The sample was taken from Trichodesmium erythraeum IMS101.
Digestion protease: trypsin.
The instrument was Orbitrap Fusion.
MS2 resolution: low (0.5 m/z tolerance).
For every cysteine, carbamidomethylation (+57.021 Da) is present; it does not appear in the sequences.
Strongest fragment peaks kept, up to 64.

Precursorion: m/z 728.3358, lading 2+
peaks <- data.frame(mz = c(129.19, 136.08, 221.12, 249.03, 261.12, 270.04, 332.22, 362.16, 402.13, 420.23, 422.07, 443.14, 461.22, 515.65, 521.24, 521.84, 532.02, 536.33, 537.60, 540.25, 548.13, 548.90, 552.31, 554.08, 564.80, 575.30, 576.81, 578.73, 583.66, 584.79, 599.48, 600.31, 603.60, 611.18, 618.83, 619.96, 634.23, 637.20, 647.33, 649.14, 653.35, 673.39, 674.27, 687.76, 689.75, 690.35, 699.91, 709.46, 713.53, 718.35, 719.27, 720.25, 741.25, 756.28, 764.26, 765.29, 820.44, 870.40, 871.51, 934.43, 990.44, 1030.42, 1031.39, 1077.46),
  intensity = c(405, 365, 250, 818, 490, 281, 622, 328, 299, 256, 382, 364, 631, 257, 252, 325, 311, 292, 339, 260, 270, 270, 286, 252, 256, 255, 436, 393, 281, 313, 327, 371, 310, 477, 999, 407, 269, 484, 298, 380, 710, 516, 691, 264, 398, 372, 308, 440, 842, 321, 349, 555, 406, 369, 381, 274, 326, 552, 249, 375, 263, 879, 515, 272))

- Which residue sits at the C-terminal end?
  Lysine, written K.

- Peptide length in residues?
  Residue count: 13.

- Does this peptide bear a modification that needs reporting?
  Modified: yes (oxidation on M1 and oxidation on M6).

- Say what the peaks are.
  y3	261.12
y4	332.22
y5	461.22
y7	673.39
y8	820.44
y9	934.43
b2	249.03
b3	362.16
y10-17	1077.46
a2	221.12
parent-18^2+	719.27

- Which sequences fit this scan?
  M[+15.9949]TLCNM[+15.9949]VIEAGGK - high

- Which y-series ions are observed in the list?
  y3, y4, y5, y7, y8 and y9.

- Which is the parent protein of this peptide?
  Homoaconitate hydratase family protein (Tery_2728, Q111B2), residues 224 to 236.

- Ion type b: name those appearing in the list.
  b2 and b3.

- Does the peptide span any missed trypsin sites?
  Zero missed sites.